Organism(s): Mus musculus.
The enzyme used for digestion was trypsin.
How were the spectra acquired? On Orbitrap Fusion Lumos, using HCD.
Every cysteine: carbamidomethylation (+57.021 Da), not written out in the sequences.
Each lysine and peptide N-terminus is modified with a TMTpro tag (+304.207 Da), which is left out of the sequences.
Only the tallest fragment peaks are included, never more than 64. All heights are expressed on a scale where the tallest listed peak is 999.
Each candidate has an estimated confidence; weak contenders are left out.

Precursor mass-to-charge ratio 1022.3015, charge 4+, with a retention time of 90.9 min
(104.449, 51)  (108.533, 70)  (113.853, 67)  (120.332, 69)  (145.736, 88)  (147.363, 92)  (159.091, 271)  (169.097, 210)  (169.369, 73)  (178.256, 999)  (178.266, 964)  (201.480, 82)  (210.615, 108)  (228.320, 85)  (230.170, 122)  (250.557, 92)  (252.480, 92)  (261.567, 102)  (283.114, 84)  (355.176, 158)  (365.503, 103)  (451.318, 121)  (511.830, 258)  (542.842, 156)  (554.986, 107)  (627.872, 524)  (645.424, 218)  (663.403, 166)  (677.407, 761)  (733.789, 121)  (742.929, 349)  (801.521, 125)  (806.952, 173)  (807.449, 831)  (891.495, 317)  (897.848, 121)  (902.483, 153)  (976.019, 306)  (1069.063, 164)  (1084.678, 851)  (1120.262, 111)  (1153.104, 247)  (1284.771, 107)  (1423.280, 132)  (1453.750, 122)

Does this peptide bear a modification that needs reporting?
None to report.

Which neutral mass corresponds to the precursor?
M = (m/z − 1.00728) × 4 = 4085.177 Da.

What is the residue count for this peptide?
It has 28 residues.

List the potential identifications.
GLKDMTVMEPAPAWFECETSIPSVRPPK
Conf.: 99%

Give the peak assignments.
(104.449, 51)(none)  (108.533, 70)(none)  (113.853, 67)(none)  (120.332, 69)(none)  (145.736, 88)(none)  (147.363, 92)(none)  (159.091, 271)(imm. W)  (169.097, 210)(internal-PA)  (169.369, 73)(none)  (178.256, 999)(none)  (178.266, 964)(none)  (201.480, 82)(none)  (210.615, 108)(none)  (228.320, 85)(none)  (230.170, 122)(none)  (250.557, 92)(none)  (252.480, 92)(none)  (261.567, 102)(none)  (283.114, 84)(none)  (355.176, 158)(internal-PAW)  (365.503, 103)(none)  (451.318, 121)(y1)  (511.830, 258)(b4^2)  (542.842, 156)(y7^2)  (554.986, 107)(none)  (627.872, 524)(b6^2)  (645.424, 218)(y3)  (663.403, 166)(none)  (677.407, 761)(b7^2)  (733.789, 121)(none)  (742.929, 349)(b8^2)  (801.521, 125)(y4)  (806.952, 173)(none)  (807.449, 831)(b9^2)  (891.495, 317)(b11^2)  (897.848, 121)(none)  (902.483, 153)(y13^2)  (976.019, 306)(y14^2)  (1069.063, 164)(y15^2)  (1084.678, 851)(y7)  (1120.262, 111)(none)  (1153.104, 247)(y17^2)  (1284.771, 107)(none)  (1423.280, 132)(none)  (1453.750, 122)(none)